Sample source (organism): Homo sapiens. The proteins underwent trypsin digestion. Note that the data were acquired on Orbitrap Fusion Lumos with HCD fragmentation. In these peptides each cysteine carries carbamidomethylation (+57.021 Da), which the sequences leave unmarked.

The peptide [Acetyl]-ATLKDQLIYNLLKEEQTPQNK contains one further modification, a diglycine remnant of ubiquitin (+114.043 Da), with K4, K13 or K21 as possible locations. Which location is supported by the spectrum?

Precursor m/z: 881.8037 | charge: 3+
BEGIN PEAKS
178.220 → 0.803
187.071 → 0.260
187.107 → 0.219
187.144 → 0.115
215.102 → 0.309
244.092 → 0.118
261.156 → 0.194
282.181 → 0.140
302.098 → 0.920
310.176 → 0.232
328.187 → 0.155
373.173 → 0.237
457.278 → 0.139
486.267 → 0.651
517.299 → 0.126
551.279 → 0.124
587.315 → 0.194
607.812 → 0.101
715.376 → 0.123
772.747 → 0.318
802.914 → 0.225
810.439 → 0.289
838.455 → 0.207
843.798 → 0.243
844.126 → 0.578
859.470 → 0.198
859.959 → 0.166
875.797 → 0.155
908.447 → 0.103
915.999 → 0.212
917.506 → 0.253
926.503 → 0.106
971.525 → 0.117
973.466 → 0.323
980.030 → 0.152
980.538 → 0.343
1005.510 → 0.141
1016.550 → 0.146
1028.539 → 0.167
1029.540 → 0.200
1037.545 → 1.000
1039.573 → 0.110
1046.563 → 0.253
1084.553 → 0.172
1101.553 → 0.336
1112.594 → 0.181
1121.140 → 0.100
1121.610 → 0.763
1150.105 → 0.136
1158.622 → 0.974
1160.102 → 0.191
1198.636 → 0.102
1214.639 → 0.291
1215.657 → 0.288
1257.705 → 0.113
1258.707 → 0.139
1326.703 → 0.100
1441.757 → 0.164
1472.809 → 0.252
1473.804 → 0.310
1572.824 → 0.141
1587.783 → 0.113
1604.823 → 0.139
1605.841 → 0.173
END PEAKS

The modification sits at K4, so the peptide is [Acetyl]-ATLK[GG]DQLIYNLLKEEQTPQNK. Supporting ion data: y17(2+) at 1037.545, y9 at 1101.553 and y10 at 1214.639. Fit: K4, not K13. Localization to K4 is in line with y4 at 486.267, y17(2+) at 1037.545 and y9 at 1101.553; localization to K21 is not.

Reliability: 99%
What each peak is:
| m/z | ion |
|---|---|
| 1037.55 | y17(2+) |
| 1158.62 | y18(2+) |
| 486.27 | y4 |
| 844.13 | y20(3+) |
| 980.54 | y16(2+) iso1 |
| 1101.55 | y9 |
| 973.47 | y8 |
| 772.75 | y18(3+) |
| 215.10 | b2 |
| 1214.64 | y10 |
| 810.44 | y19(3+) |
| 310.18 | b3-18 |
| 802.91 | y13(2+) |
| 187.11 | a2 |
| 916.00 | y15(2+) |
| 859.47 | y14(2+) |
| 587.32 | y5 |
| 261.16 | y2 |
| 1028.54 | y17-18(2+) |
| 1441.76 | y12 |
| 875.80 | precursor-18(3+) |
| 328.19 | b3 |
| 980.03 | y16(2+) |
| 457.28 | internal TLK[GG] |
| 1604.82 | y13 |
| 1150.11 | y18-17(2+) |
| 551.28 | y9(2+) |
| 715.38 | y6 |
| 244.09 | internal DQ |
| 971.53 | y16-17(2+) |
| 1587.78 | y13-17 |
| 1039.57 | b8 |
| 926.50 | b7 |
| 607.81 | y10(2+) |